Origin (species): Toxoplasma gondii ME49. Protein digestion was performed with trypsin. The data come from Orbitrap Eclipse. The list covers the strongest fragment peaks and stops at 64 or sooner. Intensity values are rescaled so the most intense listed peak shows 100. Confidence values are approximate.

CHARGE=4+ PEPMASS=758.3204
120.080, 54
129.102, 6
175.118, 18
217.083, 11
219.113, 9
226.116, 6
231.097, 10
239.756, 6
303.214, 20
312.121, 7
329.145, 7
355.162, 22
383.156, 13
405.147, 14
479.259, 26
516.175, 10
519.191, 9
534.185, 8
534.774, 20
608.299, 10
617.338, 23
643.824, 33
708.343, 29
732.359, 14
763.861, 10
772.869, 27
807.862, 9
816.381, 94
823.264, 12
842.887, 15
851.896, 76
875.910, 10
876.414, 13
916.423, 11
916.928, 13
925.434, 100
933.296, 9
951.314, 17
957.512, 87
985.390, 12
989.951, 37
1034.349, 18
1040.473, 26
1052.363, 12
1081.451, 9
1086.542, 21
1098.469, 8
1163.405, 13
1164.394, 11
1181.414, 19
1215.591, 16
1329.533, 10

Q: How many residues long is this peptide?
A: 26 amino acid residues.

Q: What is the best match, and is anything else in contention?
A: SGMEEC(cam)EQTEFASEEAEEPKDNAEKR, very strong

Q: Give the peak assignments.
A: F immonium (120.080), y1 (175.118), SE internal (217.083), FA internal (219.113), TE internal (231.097), y2 (303.214), b4 (405.147), y8^2 (479.259), b5-H2O (516.175), b5 (534.185), y9-H2O^2 (534.774), y10^2 (608.299), y5 (617.338), y11^2 (643.824), y12^2 (708.343), y6 (732.359), y13-H2O^2 (763.861), y13^2 (772.869), y14-NH3^2 (807.862), y14^2 (816.381), b7 (823.264), y15-H2O^2 (842.887), y15^2 (851.896), y16-H2O^2 (916.423), y16-NH3^2 (916.928), y16^2 (925.434), b8-H2O (933.296), b8 (951.314), y8 (957.512), y17^2 (989.951), b9-H2O (1034.349), y18^2 (1040.473), b9 (1052.363), y9 (1086.542), b10-H2O (1163.405), b10-NH3 (1164.394), b10 (1181.414), y10 (1215.591)

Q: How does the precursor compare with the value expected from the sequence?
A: Using the theoretical m/z of 758.3198, one obtains an error of +0.7 ppm.